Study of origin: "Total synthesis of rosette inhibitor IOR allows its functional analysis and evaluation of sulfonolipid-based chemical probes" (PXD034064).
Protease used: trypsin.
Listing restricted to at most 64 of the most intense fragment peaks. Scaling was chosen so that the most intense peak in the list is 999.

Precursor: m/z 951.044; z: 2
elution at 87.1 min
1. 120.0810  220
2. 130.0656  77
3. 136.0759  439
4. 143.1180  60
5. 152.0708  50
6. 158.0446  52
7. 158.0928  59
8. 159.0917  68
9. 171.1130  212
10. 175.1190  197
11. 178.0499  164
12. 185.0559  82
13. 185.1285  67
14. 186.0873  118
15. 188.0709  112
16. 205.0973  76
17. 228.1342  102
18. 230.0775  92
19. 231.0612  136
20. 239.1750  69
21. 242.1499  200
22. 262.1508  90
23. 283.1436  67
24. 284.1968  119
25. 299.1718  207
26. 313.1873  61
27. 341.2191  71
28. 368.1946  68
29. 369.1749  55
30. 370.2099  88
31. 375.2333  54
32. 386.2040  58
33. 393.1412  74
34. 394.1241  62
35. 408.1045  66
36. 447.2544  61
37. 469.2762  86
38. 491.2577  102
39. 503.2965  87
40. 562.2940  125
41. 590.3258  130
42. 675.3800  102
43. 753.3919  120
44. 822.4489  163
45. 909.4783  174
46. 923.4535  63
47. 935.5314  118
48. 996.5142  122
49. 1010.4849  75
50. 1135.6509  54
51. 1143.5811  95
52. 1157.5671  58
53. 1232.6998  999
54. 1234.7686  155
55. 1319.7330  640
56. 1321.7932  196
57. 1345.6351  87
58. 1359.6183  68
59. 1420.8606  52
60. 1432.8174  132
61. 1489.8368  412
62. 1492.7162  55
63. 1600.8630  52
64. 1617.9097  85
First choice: VAIQGLSPSLLFLASTAGR
Chance of being right: 0.99
Could also be: n/a
Share of listed intensity explained: 58% | Protein: 5'-3' exoribonuclease 1 (PTSG_06722, F2UEL5) | Location: 1081-1099 | Species: Salpingoeca rosetta | Order taken from the database: V1-A2, S9-L10, S15-G18
Peak annotations:
175.1190	y1
491.2577	y5
562.2940	y6
675.3800	y7
822.4489	y8
935.5314	y9
1135.6509	y11
1232.6998	y12
1319.7330	y13
1432.8174	y14
1489.8368	y15
1617.9097	y16
171.1130	b2
284.1968	b3
469.2762	b5
158.0928	y1-NH3
1600.8630	y16-NH3
1321.7932	b13-H2O
143.1180	a2
185.1285	internal-AI
186.0873	internal-QG
242.1499	internal-IQ
299.1718	internal-IQG
313.1873	internal-AIQ
370.2099	internal-AIQG
386.2040	internal-QGLS
120.0810	Imm-F